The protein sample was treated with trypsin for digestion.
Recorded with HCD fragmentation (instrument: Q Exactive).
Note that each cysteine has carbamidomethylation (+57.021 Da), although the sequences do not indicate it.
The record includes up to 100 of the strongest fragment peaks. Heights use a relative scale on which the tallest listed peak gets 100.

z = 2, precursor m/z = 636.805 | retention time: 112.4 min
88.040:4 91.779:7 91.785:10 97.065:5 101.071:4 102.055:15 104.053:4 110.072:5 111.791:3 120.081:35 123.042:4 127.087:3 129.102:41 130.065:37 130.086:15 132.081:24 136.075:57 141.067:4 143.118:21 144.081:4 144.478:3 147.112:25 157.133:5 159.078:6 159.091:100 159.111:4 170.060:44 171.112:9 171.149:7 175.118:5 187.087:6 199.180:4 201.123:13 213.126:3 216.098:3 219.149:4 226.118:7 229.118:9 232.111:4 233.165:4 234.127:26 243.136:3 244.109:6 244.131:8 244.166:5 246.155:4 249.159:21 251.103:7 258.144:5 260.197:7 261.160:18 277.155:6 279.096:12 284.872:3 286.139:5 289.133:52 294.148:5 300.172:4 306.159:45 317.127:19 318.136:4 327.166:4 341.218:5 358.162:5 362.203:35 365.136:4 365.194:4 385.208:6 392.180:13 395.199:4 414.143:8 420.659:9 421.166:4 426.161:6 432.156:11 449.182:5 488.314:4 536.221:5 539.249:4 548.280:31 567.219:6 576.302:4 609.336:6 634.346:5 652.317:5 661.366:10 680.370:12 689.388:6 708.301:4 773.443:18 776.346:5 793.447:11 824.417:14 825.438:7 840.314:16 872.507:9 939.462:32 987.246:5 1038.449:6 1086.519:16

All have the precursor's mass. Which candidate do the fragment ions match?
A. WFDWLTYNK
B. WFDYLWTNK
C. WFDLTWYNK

Option B.

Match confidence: very strong, 99%
Annotation: 88.040: imm(D), 120.081: imm(F), 129.102: y1-H2O, 130.086: y1-NH3, 136.075: imm(Y), 147.112: y1, 159.091: imm(W), 244.131: y2-NH3, 261.160: y2, 306.159: a2, 362.203: y3, 392.180: DYL internal, 449.182: b3, 539.249: FDYL internal, 548.280: y4, 661.366: y5, 824.417: y6, 939.462: y7, 1086.519: y8